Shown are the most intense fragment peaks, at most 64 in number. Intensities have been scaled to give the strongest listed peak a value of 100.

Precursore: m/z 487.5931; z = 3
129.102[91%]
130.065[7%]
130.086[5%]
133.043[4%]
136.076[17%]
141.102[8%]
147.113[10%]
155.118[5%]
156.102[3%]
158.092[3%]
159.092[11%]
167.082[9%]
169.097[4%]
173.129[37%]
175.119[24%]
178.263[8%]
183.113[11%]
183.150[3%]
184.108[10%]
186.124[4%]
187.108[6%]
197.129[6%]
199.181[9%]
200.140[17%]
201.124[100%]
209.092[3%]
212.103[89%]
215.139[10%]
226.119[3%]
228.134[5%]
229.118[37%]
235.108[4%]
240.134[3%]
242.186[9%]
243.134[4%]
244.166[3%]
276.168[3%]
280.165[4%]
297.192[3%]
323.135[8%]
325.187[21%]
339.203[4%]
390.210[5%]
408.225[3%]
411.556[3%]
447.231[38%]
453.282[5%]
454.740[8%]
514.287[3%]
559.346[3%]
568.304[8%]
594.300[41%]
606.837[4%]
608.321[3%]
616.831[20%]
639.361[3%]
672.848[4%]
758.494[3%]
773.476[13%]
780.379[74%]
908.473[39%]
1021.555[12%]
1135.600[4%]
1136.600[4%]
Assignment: VEPNIKWFGNTR
Probability correct: 0.99
PTMs: none | Formula: C67H101N19O18 | Mass error: +0.2 ppm | Share of listed intensity explained: 65% | Bonds covered: 10 of 11 | Source protein: Nucleolar GTP-binding protein 2 (GNL2, Q13823) | Organism: Homo sapiens | Order not shown by the fragments: V1-E2
Interpreted peaks: a2 at 201.124; int(PN) at 212.103; y6 at 780.379; y5 at 594.300; y7 at 908.473; y4 at 447.231; b2 at 229.118; y1 at 175.119; int(PNI) at 325.187; y10 2+ at 616.831; int(NI-CO) at 200.140; y8 at 1021.555; W immonium at 159.092; int(PN-CO) at 184.108; int(IK) at 242.186; y7 2+ at 454.740; y9 2+ at 568.304; int(NI) at 228.134; y3 at 390.210; int(PNIK) at 453.282; y9 isotope at 1136.600; y9 at 1135.600; y1-NH3 at 158.092; y10 3+ at 411.556; y10-NH3 2+ at 608.321; int(PNIKW) at 639.361; y2 at 276.168

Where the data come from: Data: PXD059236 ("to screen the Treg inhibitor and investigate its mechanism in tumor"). Species of origin: Homo sapiens. Experimental condition: strain: HEK293T expressing RUNX1-Clu-Myc; genotype: overexpression of RUNX1-Clu-Myc; treatment: MG132 then Lanatoside C; dose: MG132 5 µM; time: MG132 1 h, then Lanatoside C 6 h. Proteins were proteolysed with trypsin. The spectra come from Orbitrap Fusion Lumos, and fragmentation was by HCD.